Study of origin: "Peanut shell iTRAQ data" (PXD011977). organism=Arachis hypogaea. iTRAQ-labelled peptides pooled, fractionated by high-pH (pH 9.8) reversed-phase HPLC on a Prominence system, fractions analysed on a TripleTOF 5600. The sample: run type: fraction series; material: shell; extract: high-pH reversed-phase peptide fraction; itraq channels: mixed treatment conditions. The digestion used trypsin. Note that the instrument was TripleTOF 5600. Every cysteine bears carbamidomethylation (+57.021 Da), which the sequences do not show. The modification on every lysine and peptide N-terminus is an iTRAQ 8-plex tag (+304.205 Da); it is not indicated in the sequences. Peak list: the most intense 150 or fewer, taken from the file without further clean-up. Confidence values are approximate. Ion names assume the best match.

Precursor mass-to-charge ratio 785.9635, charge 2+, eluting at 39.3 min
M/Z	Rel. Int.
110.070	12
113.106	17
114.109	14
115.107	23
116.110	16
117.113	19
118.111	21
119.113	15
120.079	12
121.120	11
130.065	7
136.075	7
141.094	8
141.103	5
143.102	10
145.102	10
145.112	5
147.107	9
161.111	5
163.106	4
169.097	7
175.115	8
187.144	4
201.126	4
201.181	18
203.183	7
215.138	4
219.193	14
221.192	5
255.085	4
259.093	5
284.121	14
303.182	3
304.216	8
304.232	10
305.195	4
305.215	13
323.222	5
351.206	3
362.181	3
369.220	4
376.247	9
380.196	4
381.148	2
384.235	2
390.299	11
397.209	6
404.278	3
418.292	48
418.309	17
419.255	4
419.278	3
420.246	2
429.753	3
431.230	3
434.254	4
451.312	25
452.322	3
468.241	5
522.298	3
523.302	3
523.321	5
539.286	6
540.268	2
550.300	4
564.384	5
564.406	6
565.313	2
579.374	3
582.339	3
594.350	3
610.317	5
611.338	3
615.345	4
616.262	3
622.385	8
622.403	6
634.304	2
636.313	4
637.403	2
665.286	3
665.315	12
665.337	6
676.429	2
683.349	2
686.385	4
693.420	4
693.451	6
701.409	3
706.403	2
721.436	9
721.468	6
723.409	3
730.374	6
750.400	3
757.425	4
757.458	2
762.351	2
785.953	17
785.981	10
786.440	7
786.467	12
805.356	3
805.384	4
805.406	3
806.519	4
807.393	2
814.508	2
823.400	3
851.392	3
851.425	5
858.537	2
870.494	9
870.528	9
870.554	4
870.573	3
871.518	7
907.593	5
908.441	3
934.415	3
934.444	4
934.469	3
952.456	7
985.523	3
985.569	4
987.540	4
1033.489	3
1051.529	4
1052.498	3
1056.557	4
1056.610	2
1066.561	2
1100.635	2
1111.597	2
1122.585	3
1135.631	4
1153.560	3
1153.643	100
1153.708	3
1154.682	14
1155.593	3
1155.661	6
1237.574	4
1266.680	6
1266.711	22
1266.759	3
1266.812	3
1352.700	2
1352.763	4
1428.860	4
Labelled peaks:
175.115 → y1 +R
431.230 → y4 +QAG
615.345 → y6 +AI
686.385 → y7 +A
757.425 → y8 +A
870.528 → y9 +L
985.523 → y10 +D
1056.557 → y11 +A
1153.643 → y12 +P
418.292 → b1 +L
701.409 → b4 +PAD
1135.631 → y12-H2O
390.299 → a1
785.953 → precursor++
284.121 → internal PAD
468.241 → internal PADLA
113.106 → reporter ion
114.109 → reporter ion
115.107 → reporter ion
116.110 → reporter ion
117.113 → reporter ion
118.111 → reporter ion
119.113 → reporter ion
121.120 → reporter ion
Candidate: LPADLAAAIQAGR
Certainty: medium
Neutral mass: 1569.912 Da